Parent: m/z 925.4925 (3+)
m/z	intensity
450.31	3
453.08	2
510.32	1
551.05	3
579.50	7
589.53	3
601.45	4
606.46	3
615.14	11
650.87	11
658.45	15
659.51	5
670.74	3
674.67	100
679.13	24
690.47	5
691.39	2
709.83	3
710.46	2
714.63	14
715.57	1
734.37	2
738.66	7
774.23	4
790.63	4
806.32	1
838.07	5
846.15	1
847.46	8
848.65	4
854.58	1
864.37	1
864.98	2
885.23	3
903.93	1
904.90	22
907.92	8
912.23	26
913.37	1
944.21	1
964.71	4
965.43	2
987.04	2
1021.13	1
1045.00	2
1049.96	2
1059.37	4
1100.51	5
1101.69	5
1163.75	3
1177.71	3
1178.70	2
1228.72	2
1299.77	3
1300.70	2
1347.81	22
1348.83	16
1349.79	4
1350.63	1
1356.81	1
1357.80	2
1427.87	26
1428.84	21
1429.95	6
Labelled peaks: b2 = 450.31, y10++ = 589.53, y4 = 601.45, b11++ = 615.14, y5 = 658.45, y5 isotope = 659.51, y12++ = 674.67, b13++ = 679.13, b14++ = 714.63, y14++ = 738.66, y15++ = 774.23, b16-H2O++ = 790.63, y17++ = 838.07, b6 = 847.46, b6 isotope = 848.65, y20++ = 964.71, b21++ = 1059.37, b9 = 1100.51, y10 = 1177.71, y10 isotope = 1178.70, b11 = 1228.72, b12 = 1299.77, b12 isotope = 1300.70, y12 = 1347.81, y12 isotope = 1348.83, b13 = 1356.81, b14 = 1427.87, b14 isotope = 1428.84
Putative peptide: [TMT6plex]-GYP[Oxidation]GNIGPVGAAGAP[Oxidation]GP[Oxidation]HGP[Oxidation]VGPAGK[TMT6plex]
Confidence: very low, 30%
Other possibilities: [TMT6plex]-GYP[Oxidation]GNIGPVGAAGAP[Oxidation]GP[Oxidation]H[Oxidation]GPVGPAGK[TMT6plex] (very low, 10%); something else (low, 60%)
Precursor neutral mass: 2773.456 Da

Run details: Species of origin: Homo sapiens. Peptides were generated by digestion with trypsin. MS instrument: Orbitrap Fusion Lumos | fragmentation: CID. MS2 resolution: low (0.5 m/z tolerance).